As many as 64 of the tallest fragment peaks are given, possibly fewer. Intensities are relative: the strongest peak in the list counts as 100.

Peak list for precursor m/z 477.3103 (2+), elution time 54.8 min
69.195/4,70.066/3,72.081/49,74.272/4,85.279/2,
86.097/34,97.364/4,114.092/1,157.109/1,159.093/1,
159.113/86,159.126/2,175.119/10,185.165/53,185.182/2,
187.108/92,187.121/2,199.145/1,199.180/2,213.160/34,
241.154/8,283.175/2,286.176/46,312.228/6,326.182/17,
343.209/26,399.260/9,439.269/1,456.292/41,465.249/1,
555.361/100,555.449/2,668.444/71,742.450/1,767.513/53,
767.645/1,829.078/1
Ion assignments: y1 +R at 175.119, y3 +PA at 343.209, y4 +I at 456.292, y5 +V at 555.361, y6 +I at 668.444, y7 +V at 767.513, b2 +SV at 187.108, b3 +V at 286.176, b4 +I at 399.260, y1-H2O at 157.109, y3-NH3 at 326.182, y4-NH3 at 439.269, a2 at 159.113, internal-VI-CO at 185.165, internal-VV at 199.145, internal-VI at 213.160, internal-VVI at 312.228, immonium P at 70.066, immonium V at 72.081, immonium L/I at 86.097
Shortlist:
  SVVIVIPAR, firm, 99%
Calculated monoisotopic mass: 952.6070 Da; Error: -0.9 ppm; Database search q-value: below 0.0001; From protein: 3-deoxy-manno-octulosonate cytidylyltransferase (Pden_2299, A1B4E6); Position in protein: 2-10; Residues the ladder does not order: S1-V2, P7-A8

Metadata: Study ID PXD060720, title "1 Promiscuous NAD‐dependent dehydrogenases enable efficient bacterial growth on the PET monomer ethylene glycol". Organism(s): Paracoccus denitrificans SD1. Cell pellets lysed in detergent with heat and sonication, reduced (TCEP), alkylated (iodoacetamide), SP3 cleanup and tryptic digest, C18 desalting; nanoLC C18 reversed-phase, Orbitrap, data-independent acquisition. Digest: trypsin. Spectra were acquired by HCD fragmentation; the instrument was Orbitrap Exploris 480.